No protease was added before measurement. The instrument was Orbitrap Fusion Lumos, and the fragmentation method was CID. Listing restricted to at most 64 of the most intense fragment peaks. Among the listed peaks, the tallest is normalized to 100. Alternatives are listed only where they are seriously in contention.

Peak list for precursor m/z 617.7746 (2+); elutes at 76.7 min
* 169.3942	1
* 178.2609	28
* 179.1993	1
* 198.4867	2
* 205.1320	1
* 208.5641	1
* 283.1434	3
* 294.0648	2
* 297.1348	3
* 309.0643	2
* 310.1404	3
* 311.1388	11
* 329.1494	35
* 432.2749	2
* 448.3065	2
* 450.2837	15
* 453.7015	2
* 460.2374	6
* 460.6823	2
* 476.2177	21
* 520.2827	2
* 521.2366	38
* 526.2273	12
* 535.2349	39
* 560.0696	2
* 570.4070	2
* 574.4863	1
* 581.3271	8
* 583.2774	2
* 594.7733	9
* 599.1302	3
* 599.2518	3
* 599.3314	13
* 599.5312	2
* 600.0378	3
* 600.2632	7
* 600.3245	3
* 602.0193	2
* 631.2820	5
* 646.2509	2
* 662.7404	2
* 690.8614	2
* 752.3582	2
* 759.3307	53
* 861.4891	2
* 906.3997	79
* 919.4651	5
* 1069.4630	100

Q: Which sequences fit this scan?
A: SEEHYIFYF
How sure: 99%

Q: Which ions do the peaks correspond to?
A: {"y2-H2O": 311.14, "y2": 329.15, "b7^2": 453.70, "y3": 476.22, "b8-H2O^2": 526.23, "b8^2": 535.23, "b5": 646.25, "y5": 752.36, "b6": 759.33, "b7": 906.40, "b8": 1069.46}

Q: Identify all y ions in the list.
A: y2, y3 and y5.

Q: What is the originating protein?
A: Ras GTPase-activating protein 1 (RASA1, P20936), residues 549 to 557.